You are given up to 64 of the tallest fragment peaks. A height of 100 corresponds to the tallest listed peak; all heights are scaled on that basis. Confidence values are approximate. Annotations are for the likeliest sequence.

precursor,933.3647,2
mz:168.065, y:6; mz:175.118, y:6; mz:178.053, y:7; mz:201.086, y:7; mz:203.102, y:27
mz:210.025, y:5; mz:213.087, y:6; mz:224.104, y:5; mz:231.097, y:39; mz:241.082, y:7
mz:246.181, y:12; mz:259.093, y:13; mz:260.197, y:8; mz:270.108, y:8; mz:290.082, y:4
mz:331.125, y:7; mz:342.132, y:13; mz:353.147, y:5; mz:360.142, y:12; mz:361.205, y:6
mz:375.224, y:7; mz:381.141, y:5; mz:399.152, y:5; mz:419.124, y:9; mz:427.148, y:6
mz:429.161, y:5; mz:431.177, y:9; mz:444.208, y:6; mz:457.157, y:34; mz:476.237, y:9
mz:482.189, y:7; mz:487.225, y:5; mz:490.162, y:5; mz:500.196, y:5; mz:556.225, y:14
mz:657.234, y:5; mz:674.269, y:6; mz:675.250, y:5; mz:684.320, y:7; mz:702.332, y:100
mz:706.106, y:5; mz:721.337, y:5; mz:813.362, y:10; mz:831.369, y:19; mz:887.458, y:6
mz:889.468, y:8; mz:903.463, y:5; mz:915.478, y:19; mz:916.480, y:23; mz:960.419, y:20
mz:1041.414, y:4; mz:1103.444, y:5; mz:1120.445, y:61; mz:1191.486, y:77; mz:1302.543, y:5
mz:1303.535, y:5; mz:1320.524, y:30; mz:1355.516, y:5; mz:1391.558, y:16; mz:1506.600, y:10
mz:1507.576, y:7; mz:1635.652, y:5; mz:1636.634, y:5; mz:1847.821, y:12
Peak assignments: 702.33 y(6), 1191.49 y(10), 1120.45 y(9), 231.10 b(2), 457.16 b(4)-H2O, 1320.52 y(11), 203.10 a(2), 960.42 y(8), 831.37 y(7), 1391.56 y(12), 556.23 internal PEDDV, 342.13 b(3)-H2O, 259.09 internal EE, 246.18 y(2), 360.14 b(3), 813.36 y(7)-H2O, 1506.60 y(13), 476.24 y(4), 419.12 internal C(cam)EE, 241.08 internal EE-H2O, 684.32 y(6)-H2O, 201.09 internal AE, 213.09 b(2)-H2O, 361.21 y(3), 657.23 b(6)-H2O, 675.25 b(6), 1635.65 y(14), 490.16 internal EAC(cam)E, 290.08 internal C(cam)E
Candidate: TEES(fo)AEAC(cam)EEPEDDVK (prob. 90%)
PTMs: formylation on S4 and carbamidomethylation on C8; Monoisotopic mass: 1864.7156 Da; Error: -0.4 ppm; Matched intensity: 71%; Source protein: ATP-dependent RNA helicase DDX18 (Ddx18, Q8K363); Position in protein: 131-146; Taxon: Mus musculus; Precursor neutral mass: 1864.715 Da

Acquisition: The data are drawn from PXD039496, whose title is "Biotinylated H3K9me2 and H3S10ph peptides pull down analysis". The sample was sourced from Mus musculus. Recorded for this sample: strain: EGFP-SSC cell line; material: spermatogonial stem cell lysate; treatment: H3K9me2 peptide bait; time: 48 h differentiation co-culture; extract: biotin-streptavidin peptide pull-down, on-bead digest. enzyme=trypsin. Which instrument? Orbitrap Fusion Lumos. The software merged each recognised isotope cluster into one peak at charge 1.